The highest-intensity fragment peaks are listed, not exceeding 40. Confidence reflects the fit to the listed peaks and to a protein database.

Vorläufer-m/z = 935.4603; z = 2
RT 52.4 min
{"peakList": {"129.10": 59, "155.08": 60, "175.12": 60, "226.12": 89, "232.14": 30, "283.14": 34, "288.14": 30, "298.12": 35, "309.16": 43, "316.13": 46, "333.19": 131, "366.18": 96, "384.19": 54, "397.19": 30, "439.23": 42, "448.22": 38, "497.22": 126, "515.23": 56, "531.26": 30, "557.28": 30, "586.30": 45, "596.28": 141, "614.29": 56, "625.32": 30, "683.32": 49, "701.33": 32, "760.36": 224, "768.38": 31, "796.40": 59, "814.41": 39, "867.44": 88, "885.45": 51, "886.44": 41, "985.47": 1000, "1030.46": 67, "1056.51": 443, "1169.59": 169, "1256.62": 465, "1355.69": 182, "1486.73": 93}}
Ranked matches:
- GPAGTMVSLAPQPSQDTGR (secure, 99%)
Mass error: +0.5 ppm | Backbone bonds with an ion: 14 of 18 | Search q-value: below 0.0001 | Protein match: Zinc finger protein GLI2 (Gli2, Q0VGT2) | Taxon: Mus musculus
Labelled peaks:
- y9, 985.47
- y12, 1256.62
- y10, 1056.51
- y7, 760.36
- y13, 1355.69
- y11, 1169.59
- b7-H2O, 596.28
- y3, 333.19
- b6-H2O, 497.22
- b5-H2O, 366.18
- y14, 1486.73
- b3, 226.12
- b10-H2O, 867.44
- b2, 155.08
- y1, 175.12
- b9-H2O, 796.40
- b7, 614.29
- b6, 515.23
- b5, 384.19
- b10, 885.45
- b8-H2O, 683.32
- a7, 586.30
- b9, 814.41
- y4, 448.22
- b4, 283.14
- b8, 701.33
- int(PAGTMV), 557.28
- y2, 232.14

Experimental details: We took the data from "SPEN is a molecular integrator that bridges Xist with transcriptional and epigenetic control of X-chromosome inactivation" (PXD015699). Species sampled: Mus musculus. Sample details: material: nuclear extract; extract: GFP-trap immunoprecipitate. The sample was digested using trypsin. Acquired on Q Exactive HF-X with HCD.